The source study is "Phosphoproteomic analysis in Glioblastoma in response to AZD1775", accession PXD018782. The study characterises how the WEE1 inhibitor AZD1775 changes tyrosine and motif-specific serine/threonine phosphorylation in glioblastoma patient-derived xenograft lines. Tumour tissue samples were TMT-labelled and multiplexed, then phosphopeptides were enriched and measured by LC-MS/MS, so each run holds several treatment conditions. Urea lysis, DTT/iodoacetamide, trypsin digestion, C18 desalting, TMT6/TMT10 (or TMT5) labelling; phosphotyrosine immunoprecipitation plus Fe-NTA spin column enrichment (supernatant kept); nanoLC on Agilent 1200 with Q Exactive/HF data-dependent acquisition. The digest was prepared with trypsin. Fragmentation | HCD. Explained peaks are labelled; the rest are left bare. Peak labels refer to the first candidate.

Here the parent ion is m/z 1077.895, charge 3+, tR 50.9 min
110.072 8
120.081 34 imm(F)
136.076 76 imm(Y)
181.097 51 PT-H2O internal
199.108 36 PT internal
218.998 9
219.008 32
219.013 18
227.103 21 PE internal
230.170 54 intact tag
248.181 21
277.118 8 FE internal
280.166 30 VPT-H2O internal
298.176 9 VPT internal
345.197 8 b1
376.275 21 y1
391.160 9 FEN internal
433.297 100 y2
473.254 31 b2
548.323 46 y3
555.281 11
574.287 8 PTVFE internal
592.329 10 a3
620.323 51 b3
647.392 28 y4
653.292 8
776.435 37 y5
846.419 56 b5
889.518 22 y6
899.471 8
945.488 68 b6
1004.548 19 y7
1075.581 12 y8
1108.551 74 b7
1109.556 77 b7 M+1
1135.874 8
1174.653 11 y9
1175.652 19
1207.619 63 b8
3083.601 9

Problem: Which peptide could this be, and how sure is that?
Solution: (tmt)-DQFPEVYVPTVFENYVADIEVDGK(tmt)
Conf.: firm, 99%

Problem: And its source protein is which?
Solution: Transforming protein RhoA (RHOA, P61586), residues 28 to 51.